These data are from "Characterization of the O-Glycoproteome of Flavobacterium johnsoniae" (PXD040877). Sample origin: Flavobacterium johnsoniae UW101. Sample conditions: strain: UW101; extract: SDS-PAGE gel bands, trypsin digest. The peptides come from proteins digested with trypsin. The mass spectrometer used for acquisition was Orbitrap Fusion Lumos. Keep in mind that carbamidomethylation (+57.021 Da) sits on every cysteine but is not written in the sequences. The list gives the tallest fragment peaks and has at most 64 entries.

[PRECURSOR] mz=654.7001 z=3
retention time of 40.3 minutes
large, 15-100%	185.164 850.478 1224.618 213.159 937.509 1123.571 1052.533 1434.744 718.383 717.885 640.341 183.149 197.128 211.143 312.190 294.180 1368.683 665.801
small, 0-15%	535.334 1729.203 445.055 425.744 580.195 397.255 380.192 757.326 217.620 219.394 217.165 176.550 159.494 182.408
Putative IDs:
- IVLTTPLTADSPINEHLK, probability 99%
Modifications: none
Monoisotopic mass: 1961.0833 Da
Intensity explained: 77%
Bonds covered: 9 of 17
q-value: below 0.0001
From protein: 4-hydroxyphenylpyruvate dioxygenase (Fjoh_0729, A5FM06)
Species: Flavobacterium johnsoniae
Peak annotations: 397.255 y3 | 640.341 y5 | 850.478 y7 | 425.744 y7++ | 937.509 y8 | 1052.533 y9 | 1123.571 y10 | 1224.618 y11 | 1434.744 y13 | 717.885 y13++ | 213.159 b2 | 185.164 a2 | 183.149 internal PL-CO | 211.143 internal PL | 294.180 internal TPL-H2O | 312.190 internal TPL | 380.192 internal EHL | 718.383 y13++ iso1